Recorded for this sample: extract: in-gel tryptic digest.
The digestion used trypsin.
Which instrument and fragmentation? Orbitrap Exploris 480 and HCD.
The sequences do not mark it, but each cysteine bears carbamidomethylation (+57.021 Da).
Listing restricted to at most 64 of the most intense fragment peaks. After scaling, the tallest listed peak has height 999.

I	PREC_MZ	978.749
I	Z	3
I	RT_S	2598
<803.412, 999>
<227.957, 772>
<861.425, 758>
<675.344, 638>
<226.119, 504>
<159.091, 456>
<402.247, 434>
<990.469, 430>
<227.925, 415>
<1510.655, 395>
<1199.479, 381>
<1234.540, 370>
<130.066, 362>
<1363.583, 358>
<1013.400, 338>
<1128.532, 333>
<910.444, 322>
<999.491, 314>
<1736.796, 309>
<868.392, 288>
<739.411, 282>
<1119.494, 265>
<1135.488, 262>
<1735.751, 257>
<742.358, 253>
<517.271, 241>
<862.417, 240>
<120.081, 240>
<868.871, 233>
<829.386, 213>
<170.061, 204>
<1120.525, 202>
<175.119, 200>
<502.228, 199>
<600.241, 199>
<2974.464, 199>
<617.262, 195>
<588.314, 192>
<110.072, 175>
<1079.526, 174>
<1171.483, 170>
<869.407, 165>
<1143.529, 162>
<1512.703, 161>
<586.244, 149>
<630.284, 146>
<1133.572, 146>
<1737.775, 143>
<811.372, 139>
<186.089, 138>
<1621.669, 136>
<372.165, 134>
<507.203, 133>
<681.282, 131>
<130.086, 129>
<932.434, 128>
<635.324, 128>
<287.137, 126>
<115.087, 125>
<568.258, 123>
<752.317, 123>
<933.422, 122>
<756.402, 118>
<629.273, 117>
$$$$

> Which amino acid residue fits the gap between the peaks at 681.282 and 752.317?
The spacing comes out at 71.035. That corresponds to alanine (A), residue mass 71.037.

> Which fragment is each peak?
m/z 175.119: y1 +R
m/z 402.247: y3 +LN
m/z 517.271: y4 +D
m/z 588.314: y5 +A
m/z 675.344: y6 +S
m/z 861.425: y7 +W
m/z 990.469: y8 +E
m/z 1234.540: y10 +DE
m/z 1363.583: y11 +E
m/z 1510.655: y12 +F
m/z 1735.751: y14 +PQ
m/z 868.392: y14^2
m/z 186.089: b2 +AN
m/z 681.282: b7
m/z 752.317: b8 +A
m/z 1013.400: b10 +M(ox)N
m/z 507.203: b10^2
m/z 1199.479: b11 +W
m/z 600.241: b11^2
m/z 1621.669: y13-NH3
m/z 1171.483: a11
m/z 226.119: int. PQ
m/z 502.228: int. PQFE
m/z 617.262: int. PQFED
m/z 110.072: Imm-H
m/z 120.081: Imm-F
m/z 159.091: Imm-W

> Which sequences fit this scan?
ANHGPGM(ox)AM(ox)NWPQFEDEEWSADLNR - 99%

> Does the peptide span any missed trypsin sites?
It has none.

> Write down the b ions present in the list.
b2, b7, b8, b10 and b11.

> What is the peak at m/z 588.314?
Identity of m/z 588.314: y5 - the last 5 residues (ADLNR), charge 1+.